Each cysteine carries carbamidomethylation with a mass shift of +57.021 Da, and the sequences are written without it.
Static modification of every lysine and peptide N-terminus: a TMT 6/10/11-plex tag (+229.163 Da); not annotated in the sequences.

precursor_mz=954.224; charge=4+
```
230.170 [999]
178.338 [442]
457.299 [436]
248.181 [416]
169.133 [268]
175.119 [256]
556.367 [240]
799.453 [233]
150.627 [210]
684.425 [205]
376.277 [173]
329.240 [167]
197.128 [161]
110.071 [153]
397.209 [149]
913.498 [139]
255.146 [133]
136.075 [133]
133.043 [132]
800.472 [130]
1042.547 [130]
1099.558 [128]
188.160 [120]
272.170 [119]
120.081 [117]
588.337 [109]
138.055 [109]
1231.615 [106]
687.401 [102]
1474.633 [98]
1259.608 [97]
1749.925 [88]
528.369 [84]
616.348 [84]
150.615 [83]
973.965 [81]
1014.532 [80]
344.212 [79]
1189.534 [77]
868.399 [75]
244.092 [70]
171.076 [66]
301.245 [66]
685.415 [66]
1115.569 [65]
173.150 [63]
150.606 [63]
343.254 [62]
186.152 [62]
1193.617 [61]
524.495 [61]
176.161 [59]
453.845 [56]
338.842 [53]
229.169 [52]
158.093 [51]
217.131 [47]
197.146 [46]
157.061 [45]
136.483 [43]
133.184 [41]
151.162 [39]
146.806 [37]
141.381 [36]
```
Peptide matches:
#1 VQVQDNEGCPVEALVKDNGNGTYSCSYVPR (0.99)
Modified residues: only the fixed ones
Formula: C156[13C]8H259N43[15N]2O55S2
Theoretical neutral mass: 3812.8504 Da
Protein match: Filamin-A (FLNA, P21333)
Location: 709-738
Taxon: Homo sapiens
Observed mass: 3812.867 Da
Ion assignments: whole tag 230.170, b2 457.299, y1 175.119, b3 556.367, b5 799.453, b4 684.425, b1 329.240, internal PVEA 397.209, b6 913.498, y2-NH3 255.146, imm Y 136.075, imm C(cam) 133.043, b7 1042.547, b8 1099.558, y2 272.170, y13 1474.633, b9 1259.608, a3 528.369, y15^2+ 973.965, y10 1189.534, y7 868.399, a1 301.245, y18^2+ 1115.569, y1-NH3 158.093

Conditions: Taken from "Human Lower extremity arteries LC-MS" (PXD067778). Sample: Homo sapiens. The sample: material: lower extremity artery. Digestion protease: trypsin. The instrument in this experiment was TripleTOF 5600; ions were fragmented by HCD.